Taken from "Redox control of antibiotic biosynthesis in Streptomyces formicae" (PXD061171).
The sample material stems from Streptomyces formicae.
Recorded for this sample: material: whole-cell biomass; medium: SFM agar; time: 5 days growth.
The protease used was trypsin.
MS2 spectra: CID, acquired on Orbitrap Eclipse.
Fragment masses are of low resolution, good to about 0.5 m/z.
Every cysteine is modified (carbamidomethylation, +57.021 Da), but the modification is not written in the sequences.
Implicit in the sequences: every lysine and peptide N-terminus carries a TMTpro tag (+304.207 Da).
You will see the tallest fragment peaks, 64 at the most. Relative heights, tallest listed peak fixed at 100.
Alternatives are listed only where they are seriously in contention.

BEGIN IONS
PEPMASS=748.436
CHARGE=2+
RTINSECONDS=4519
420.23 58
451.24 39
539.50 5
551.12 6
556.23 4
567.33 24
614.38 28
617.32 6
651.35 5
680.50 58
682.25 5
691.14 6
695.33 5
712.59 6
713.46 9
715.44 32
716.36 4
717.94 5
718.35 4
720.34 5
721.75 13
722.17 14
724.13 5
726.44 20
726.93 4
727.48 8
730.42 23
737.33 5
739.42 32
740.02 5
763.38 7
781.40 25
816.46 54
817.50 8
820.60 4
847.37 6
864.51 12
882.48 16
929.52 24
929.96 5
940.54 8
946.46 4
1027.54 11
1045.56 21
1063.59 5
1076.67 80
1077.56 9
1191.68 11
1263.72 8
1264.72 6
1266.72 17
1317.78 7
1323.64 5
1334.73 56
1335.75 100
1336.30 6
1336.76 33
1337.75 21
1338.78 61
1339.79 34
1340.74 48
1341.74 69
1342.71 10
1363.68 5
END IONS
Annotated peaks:
y1 +K 451.24
y2 +Y 614.38
y3 +T 715.44
y4 +T 816.46
y5 +L 929.52
y6 +F 1076.67
b1 +D 420.23
b2 +F 567.33
b3 +L 680.50
b4 +T 781.40
b5 +T 882.48
b6 +Y 1045.56
b4-H2O 763.38
b5-H2O 864.51
b6-H2O 1027.54
prec-H2O^2+ 739.42
y3 M+1 716.36
y4 M+1 817.50
y6 M+1 1077.56
Ranked matches:
1. DFLTTYK [0.99]
PTMs: only the fixed ones
Chemical formula: C58[13C]14H112N10[15N]4O19
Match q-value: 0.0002
From protein: Lysozyme (KY5_5424c, A0A291QFQ6)
Position in protein: 187-193
Taxon: Streptomyces formicae
Residues the ladder does not order: none